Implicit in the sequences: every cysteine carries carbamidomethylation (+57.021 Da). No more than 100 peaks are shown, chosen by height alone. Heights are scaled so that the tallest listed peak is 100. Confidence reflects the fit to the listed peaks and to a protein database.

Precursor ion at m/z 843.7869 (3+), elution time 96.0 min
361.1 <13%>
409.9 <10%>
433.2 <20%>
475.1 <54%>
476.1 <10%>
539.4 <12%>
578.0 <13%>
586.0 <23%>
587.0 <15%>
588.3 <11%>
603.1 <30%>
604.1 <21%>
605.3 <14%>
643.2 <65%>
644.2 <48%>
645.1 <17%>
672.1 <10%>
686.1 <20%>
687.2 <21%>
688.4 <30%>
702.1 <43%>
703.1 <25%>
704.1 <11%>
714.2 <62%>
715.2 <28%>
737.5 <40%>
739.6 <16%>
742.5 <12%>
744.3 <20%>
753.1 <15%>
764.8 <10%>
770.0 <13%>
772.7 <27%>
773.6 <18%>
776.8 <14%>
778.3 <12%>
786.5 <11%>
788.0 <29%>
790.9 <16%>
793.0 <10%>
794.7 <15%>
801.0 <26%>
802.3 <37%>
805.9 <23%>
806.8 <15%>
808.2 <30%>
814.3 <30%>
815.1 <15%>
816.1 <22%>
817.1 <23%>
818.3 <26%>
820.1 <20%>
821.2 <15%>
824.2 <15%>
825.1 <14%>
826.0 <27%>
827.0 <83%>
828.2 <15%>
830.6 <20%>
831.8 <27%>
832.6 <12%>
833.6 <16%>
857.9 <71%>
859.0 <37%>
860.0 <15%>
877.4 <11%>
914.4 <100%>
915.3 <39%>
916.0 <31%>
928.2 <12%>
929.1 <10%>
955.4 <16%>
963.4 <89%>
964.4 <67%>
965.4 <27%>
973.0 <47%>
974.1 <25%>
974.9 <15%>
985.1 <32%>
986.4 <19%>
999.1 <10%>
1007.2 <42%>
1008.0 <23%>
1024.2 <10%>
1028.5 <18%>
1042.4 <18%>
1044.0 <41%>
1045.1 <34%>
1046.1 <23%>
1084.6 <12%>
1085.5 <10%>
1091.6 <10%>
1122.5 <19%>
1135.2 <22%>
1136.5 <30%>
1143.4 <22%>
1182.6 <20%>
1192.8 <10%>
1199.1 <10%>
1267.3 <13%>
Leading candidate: EGVCAASLPTTMGVVAGLLVQNTLK
Confidence in the match: secure, 99%
Lower-ranked matches: none in contention
Modified residues: only the fixed ones | Elemental formula: C109H189N29O35S2 | Calculated monoisotopic mass: 2528.3342 Da | Error: +1.8 ppm | Matched intensity: 23% | Bond coverage: 11 of 24 | Stretches of unproven order: E1-V3, A6-L8, P9-V15, G17-L18, T23-K25
Fragment assignments: y3 = 361.1; y4 = 475.1; y4 M+1 = 476.1; y5 = 603.1; y6 = 702.1; y6 M+1 = 703.1; b15++ = 737.5; b16++ or y15++ = 772.7; b8 = 788.0; b18++ = 857.9; b19++ = 914.4; y8 or y18++ = 928.2; y9 = 985.1; y20++ = 1007.2; y21++ = 1042.4; y22++ = 1122.5

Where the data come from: The proteins had been digested by trypsin. Fragmentation: CID. The fragment scans are low resolution (about ±0.5 m/z).